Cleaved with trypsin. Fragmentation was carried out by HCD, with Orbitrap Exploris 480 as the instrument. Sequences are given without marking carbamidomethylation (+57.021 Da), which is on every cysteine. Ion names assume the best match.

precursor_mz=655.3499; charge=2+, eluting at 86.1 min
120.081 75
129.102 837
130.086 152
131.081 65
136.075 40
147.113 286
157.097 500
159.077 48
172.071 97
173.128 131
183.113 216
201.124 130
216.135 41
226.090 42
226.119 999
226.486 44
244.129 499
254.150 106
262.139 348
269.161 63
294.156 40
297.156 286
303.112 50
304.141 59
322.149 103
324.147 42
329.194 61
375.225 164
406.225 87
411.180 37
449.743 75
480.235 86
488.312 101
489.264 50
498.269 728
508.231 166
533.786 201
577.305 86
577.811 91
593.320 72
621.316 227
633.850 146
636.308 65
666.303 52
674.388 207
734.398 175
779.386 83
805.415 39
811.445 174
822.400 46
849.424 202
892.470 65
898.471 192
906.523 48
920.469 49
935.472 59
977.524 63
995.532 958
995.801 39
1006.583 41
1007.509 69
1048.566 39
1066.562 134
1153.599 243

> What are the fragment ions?
- b2-H2O, 226.12
- y8, 995.53
- a1, 129.10
- y8^2, 498.27
- b1, 157.10
- b2, 244.13
- y2, 262.14
- b3-H2O, 297.16
- y1, 147.11
- y10, 1153.60
- int. PSHWL, 621.32
- y5, 674.39
- y9^2, 533.79
- y7, 898.47
- int. PSHWLL, 734.40
- y6, 811.45
- int. PSHW, 508.23
- y3, 375.23
- y1-NH3, 130.09
- y9, 1066.56
- int. PSH, 322.15
- y4, 488.31
- y10^2+i, 577.81
- y6^2, 406.23
- y10^2, 577.31
- y7^2, 449.74
- b6, 636.31
- int. SA-CO, 131.08
- y8-H2O, 977.52
- int. PSH-H2O, 304.14
- b8, 935.47
- y8-H2O^2, 489.26
- int. SA, 159.08
- int. HW, 324.15
- a2, 216.14
- b9, 1048.57
- int. SHW, 411.18

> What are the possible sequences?
(carb)-LSAPSHWLLDK
Match probability: 85%
Other candidates: another sequence or form (confidence 15%)

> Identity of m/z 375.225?
The annotation at m/z 375.225 is y3, which stands for the last 3 residues (LDK), charge 1+.